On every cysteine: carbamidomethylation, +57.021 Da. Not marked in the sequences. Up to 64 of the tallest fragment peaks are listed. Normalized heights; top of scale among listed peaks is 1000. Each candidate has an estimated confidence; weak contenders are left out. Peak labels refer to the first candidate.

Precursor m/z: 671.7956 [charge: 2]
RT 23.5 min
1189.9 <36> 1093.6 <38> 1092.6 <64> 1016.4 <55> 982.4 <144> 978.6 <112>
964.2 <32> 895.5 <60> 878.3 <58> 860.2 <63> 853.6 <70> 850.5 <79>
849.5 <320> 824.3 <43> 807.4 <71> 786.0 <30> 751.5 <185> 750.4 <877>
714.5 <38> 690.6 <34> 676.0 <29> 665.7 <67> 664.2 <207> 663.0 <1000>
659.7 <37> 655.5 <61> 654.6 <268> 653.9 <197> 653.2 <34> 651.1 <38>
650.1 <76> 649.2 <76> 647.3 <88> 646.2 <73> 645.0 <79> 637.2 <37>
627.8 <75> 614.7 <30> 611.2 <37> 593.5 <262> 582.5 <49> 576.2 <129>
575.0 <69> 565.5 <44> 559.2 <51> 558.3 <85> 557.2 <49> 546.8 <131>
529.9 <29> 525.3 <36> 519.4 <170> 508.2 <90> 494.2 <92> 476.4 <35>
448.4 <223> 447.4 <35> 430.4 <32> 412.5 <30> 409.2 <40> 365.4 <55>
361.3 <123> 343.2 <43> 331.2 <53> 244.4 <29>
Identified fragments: 361.3 -> y2+, 448.4 -> y3+, 519.4 -> y4+, 750.4 -> y6+, 849.5 -> y7+, 978.6 -> y8+, 1092.6 -> y9+, 546.8 -> y9++, 365.4 -> b3+, 494.2 -> b4+, 593.5 -> b5+, 824.3 -> b7+, 895.5 -> b8+, 982.4 -> b9+, 343.2 -> y2-H2O+, 430.4 -> y3-H2O+, 476.4 -> b4-H2O+, 576.2 -> b5-NH3+, 647.3 -> b6-NH3+, 807.4 -> b7-NH3+, 878.3 -> b8-NH3+, 663.0 -> precursor-H2O++, 751.5 -> y6+ isotope, 850.5 -> y7+ isotope, 1093.6 -> y9+ isotope
Suggested sequence: YSNEVACASWR (confidence 0.99)
PTMs: only the fixed ones; Theoretical neutral mass: 1341.5772 Da; Cleavage: one end was not made by the enzyme

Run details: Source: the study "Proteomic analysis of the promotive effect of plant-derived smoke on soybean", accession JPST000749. Sample conditions: organism: Glycine max (soybean). The peptides come from proteins digested with trypsin. Spectra were acquired on LTQ Orbitrap. MS2 resolution: low (0.5 m/z tolerance).